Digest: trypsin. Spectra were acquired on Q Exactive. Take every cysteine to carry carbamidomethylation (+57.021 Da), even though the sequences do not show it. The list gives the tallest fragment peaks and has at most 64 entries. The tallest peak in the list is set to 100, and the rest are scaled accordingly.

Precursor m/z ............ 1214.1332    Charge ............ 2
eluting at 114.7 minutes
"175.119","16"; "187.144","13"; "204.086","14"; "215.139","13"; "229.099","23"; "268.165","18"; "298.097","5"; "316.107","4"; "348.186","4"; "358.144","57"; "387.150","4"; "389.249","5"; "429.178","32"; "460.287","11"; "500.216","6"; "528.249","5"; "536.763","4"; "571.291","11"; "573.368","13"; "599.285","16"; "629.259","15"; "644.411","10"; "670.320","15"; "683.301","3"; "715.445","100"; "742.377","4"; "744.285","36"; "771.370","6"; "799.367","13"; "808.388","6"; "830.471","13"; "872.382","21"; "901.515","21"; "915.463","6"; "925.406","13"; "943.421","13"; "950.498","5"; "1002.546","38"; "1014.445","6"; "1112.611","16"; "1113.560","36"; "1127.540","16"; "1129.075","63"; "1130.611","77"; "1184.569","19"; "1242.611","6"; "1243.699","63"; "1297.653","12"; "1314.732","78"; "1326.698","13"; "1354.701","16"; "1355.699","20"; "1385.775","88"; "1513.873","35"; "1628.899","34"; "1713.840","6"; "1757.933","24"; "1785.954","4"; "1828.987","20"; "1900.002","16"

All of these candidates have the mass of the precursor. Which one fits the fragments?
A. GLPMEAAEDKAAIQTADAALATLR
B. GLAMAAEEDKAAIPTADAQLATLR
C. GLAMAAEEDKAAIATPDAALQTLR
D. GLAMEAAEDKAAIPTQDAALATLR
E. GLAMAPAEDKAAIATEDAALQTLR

A: GLPMEAAEDKAAIQTADAALATLR. Matched ions (b and y): 27 for A, 5 for B, 3 for C, 8 for D and 3 for E.

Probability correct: 0.99
Matched peaks: y1 (175.119); int(TL-CO) (187.144); int(TL) (215.139); int(PM) (229.099); b3 (268.165); int(PME) (358.144); int(AAED) (387.150); y3 (389.249); int(PMEA) (429.178); y4 (460.287); int(PMEAA) (500.216); b5 (528.249); a6 (571.291); y5 (573.368); b6 (599.285); int(PMEAAE) (629.259); y6 (644.411); b7 (670.320); y7 (715.445); a8 (771.370); b8 (799.367); y8 (830.471); y9 (901.515); y19^2 (950.498); y10 (1002.546); y11-H2O (1112.611); y22^2 (1129.075); y11 (1130.611); b12 (1184.569); y12 (1243.699); b13 (1297.653); y13 (1314.732); y14 (1385.775); y15 (1513.873); y16 (1628.899); y17 (1757.933); y18 (1828.987); y19 (1900.002)